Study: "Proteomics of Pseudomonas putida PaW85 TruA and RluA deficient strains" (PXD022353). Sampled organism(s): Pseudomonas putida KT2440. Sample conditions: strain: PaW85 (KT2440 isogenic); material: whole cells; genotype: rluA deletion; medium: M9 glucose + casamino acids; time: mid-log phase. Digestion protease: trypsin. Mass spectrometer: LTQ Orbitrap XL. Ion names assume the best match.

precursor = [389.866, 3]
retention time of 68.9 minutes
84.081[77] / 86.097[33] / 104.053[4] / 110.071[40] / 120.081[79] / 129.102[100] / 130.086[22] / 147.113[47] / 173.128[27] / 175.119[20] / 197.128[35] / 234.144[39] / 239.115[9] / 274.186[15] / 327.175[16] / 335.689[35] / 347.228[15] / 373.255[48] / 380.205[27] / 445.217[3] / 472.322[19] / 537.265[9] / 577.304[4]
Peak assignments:
147.113: y1 +K
234.144: y2 +S
347.228: y3 +L
445.217: b4
129.102: y1-H2O
130.086: y1-NH3
84.081: imm K-NH3
86.097: imm L/I
120.081: imm F
Likeliest peptide: KVGC[Carbamidomethyl]DNFLSK [probable]
Monoisotopic mass: 1166.5754 Da | Intensity explained: 57% | Bond coverage: 4 of 9 | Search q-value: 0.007 | Protein's organism: Pseudomonas putida | Order not shown by the fragments: K1-C4, D5-F7